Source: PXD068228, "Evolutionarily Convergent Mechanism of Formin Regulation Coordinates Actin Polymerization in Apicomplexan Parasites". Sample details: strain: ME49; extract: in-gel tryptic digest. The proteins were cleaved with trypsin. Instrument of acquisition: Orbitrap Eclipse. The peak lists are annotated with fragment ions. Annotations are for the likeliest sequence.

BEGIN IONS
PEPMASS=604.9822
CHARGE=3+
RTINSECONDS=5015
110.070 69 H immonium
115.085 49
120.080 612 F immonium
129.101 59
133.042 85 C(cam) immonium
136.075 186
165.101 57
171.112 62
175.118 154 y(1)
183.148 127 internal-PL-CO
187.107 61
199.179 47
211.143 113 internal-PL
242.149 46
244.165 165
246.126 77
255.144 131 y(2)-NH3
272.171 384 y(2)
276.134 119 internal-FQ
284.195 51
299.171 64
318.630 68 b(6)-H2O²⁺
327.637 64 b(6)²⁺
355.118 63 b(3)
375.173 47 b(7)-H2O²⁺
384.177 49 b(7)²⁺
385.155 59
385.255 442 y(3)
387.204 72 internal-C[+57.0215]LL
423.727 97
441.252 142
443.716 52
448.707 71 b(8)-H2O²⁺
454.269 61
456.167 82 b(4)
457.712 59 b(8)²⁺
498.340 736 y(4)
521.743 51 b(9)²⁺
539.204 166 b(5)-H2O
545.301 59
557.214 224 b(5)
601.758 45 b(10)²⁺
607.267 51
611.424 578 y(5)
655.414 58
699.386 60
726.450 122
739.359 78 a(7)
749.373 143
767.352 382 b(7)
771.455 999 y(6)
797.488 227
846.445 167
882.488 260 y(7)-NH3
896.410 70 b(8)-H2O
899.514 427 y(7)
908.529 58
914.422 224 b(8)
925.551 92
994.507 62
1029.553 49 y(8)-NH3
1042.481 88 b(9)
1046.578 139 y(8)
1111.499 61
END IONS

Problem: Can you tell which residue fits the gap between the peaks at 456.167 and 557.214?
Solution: The gap is 101.047, which matches threonine (T), residue mass 101.048.

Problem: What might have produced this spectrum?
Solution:
* GC[+57.0215]HTTPLFQC[+57.0215]LLLPR, probability 0.99